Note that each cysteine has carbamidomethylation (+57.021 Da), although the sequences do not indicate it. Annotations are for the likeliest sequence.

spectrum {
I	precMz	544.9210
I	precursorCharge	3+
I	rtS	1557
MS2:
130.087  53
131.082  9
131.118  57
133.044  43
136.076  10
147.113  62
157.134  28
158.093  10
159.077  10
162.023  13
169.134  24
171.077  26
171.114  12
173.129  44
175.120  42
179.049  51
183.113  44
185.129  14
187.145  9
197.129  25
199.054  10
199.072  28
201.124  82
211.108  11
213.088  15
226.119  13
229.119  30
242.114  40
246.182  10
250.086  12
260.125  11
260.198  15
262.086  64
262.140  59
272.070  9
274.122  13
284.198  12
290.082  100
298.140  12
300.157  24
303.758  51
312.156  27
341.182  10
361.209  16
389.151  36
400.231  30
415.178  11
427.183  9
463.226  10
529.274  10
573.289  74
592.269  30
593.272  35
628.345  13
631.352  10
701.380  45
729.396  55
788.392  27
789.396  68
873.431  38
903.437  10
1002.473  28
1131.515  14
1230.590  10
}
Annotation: 147.113 (y1+), 262.140 (y2+), 361.209 (y3+), 573.289 (y5+), 701.380 (y6+), 873.431 (y8+), 1002.473 (y9+), 1131.515 (y10+), 1230.590 (y11+), 274.122 (b2+), 130.087 (y1-NH3+), 312.156 (int(PDV)), 341.182 (int(DKP)), 389.151 (int(CEV)), 427.183 (int(PDVD)), 133.044 (immonium C(cam))
Best match: ICEVEEGDKPDVDK
Match confidence: 0.99
Other candidates: none found
Modified residues: only the fixed ones; Elemental formula: C67H109N17O28S; Theoretical neutral mass: 1631.7349 Da; Precursor mass error: +3.9 ppm; Cleavages seen: 10 of 13; From protein: Retinaldehyde dehydrogenase 3 (ALDH1A3, A0A9L0SS01); Position in protein: 133-146; Protein's organism: Equus caballus; Precursor neutral mass: 1631.741 Da; Order not fixed by the main ion series: I1-C2, G7-D8, P10-D11

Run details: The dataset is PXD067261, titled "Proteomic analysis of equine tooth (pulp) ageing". The sample originates from Equus caballus. Conditions of this sample: material: dental pulp of cheek tooth; extract: guanidine hydrochloride extract. The peptides come from proteins digested with trypsin. Run on Q Exactive HF.